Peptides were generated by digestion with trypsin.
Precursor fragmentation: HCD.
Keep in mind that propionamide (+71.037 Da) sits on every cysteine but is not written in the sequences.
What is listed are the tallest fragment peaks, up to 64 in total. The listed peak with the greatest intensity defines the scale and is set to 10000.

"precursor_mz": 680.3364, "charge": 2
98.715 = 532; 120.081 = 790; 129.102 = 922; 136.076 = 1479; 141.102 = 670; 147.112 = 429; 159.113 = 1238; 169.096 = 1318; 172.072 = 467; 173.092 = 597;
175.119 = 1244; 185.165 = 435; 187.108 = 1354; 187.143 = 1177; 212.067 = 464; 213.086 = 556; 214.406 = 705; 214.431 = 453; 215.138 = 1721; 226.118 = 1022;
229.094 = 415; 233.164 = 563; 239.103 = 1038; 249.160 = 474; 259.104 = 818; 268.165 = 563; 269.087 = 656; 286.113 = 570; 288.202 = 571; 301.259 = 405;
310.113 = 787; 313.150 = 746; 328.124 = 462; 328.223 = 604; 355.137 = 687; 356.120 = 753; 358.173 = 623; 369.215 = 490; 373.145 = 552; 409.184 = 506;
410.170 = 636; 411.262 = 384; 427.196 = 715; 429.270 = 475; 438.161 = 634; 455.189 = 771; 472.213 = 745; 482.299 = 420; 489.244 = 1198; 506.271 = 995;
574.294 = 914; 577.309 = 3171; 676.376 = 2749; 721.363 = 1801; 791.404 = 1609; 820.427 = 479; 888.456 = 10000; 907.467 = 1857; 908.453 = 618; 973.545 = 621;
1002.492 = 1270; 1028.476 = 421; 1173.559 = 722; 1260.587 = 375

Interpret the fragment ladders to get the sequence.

In neutral form, the 2+ precursor at m/z 680.3364 has a mass of 1358.658 Da.

The y ions, taken from the C-terminus, build up from water plus a proton (19.018):
y1 175.119: +156.101 = R
y2 288.202: +113.083 = L/I
y? 506.271: +218.069 = a gap that fits A + M(+15.99), or M + S (order open)
y? 577.309: +71.038 = A
y? 676.376: +99.067 = V
y? 791.404: +115.028 = D
y? 888.456: +97.052 = P
y? 1002.492: +114.036 = N
y? 1173.559: +171.067 = a gap that fits G + N (order open)
y? 1260.587: +87.028 = S
Intact peptide (MH+) less the final y ion: 99.08 = V

b series read N-terminus first; origin at a proton (1.007):
b2 187.108: +186.101 = a gap that fits S + V (order open)
b4 358.173: +171.065 = a gap that fits G + N (order open)
b5 472.213: +114.040 = N

Together the steps give VS[171.065 Da]NPDVA[218.069 Da]LR, with each open stretch written as its mass. Mass does not tell L from I, so L stands for either.

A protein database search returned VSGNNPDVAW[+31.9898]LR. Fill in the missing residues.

GN weighs 171.064, for the gap of 171.065.
W[+31.9898] weighs 218.069, for the gap of 218.069.
Total: 1358.658 Da calculated, 1358.658 Da from the precursor.

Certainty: probable
Marked peaks: 159.113 -> a(2); 169.096 -> b(2)-H2O; 172.072 -> int. GN; 175.119 -> y(1); 187.108 -> b(2); 213.086 -> int. PD; 226.118 -> b(3)-H2O; 229.094 -> int. NN; 259.104 -> int. SGN; 286.113 -> int. GNN; 288.202 -> y(2); 358.173 -> b(4); 373.145 -> int. SGNN; 455.189 -> b(5)-NH3; 472.213 -> b(5); 489.244 -> y(3)-NH3; 506.271 -> y(3); 577.309 -> y(4); 676.376 -> y(5); 791.404 -> y(6); 888.456 -> y(7); 1002.492 -> y(8); 1173.559 -> y(10); 1260.587 -> y(11)